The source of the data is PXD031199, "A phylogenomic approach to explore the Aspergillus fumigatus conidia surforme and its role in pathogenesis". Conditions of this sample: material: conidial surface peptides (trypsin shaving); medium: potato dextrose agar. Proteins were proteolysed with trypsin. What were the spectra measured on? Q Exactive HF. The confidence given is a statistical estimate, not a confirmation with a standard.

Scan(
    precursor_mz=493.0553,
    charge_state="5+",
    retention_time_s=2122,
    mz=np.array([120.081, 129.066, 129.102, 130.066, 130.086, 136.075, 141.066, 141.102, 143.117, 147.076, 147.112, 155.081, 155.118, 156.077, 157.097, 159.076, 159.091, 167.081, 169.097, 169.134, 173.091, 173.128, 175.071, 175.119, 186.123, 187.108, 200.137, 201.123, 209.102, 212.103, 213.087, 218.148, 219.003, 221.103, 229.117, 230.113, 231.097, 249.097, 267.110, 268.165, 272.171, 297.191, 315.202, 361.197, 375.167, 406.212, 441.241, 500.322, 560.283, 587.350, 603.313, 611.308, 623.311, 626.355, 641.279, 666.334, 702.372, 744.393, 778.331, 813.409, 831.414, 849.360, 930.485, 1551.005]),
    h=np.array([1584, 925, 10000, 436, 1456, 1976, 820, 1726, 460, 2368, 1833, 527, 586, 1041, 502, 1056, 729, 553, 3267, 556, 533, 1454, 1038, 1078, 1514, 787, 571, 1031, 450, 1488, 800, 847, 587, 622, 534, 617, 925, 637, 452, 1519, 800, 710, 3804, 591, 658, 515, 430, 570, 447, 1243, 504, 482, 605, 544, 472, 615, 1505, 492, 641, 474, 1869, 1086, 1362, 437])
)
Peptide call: ISSPNYHEHAKPAVVEDSGKPAK
Confidence: 0.90
PTMs: none
Monoisotopic mass: 2460.2397 Da
Share of listed intensity explained: 46%
Bonds covered: 9 of 22
Neutral mass: 2460.240 Da
Order not fixed by the main ion series: I1-S2, S3-V14, G19-K20
Peak identities: y1 (147.112) | y2 (218.148) | y3 (315.202) | y5 (500.322) | y6 (587.350) | y7 (702.372) | y8 (831.414) | y9 (930.485) | b2 (201.123) | y1-H2O (129.102) | y1-NH3 (130.086) | y2-H2O (200.137) | y3-H2O (297.191) | y8-H2O (813.409) | a2 (173.128) | internal PAV (268.165) | internal PNY (375.167) | immonium Y (136.075)